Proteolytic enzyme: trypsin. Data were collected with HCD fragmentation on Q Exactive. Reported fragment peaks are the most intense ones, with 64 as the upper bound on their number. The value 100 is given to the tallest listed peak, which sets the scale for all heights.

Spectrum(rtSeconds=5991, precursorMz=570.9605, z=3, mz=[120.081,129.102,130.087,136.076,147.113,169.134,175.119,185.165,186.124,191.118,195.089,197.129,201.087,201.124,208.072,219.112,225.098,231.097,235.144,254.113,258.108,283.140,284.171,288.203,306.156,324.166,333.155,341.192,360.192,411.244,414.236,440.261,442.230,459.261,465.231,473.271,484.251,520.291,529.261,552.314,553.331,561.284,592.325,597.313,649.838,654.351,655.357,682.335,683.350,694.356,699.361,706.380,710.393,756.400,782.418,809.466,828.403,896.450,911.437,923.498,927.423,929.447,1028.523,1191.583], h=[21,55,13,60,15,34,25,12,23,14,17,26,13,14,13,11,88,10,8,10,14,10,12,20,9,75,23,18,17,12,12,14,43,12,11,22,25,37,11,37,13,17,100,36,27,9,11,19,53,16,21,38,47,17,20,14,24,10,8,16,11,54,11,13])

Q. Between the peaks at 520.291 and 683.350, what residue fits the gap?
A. Gap: 163.059 | Match: tyrosine (Y) | Residue mass: 163.063

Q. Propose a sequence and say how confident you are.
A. SHVPVYVTEQMVGHK, probability 99%

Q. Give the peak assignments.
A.
129.102 → y1-H2O
130.087 → y1-NH3
136.076 → Imm-Y
147.113 → y1
169.134 → internal VP-CO
195.089 → internal GH
197.129 → internal VP
201.124 → internal VT
225.098 → b2
231.097 → internal TE
258.108 → internal EQ
284.171 → y2
306.156 → b3-H2O
324.166 → b3
341.192 → y3
360.192 → internal PVY
440.261 → y4
459.261 → internal VPVY
465.231 → y8++
520.291 → b5
655.357 → a6
682.335 → y6-NH3
683.350 → b6
694.356 → y12++
699.361 → y6
782.418 → b7
828.403 → y7
911.437 → y8-H2O
929.447 → y8
1028.523 → y9
1191.583 → y10

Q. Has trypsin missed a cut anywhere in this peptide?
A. It has none.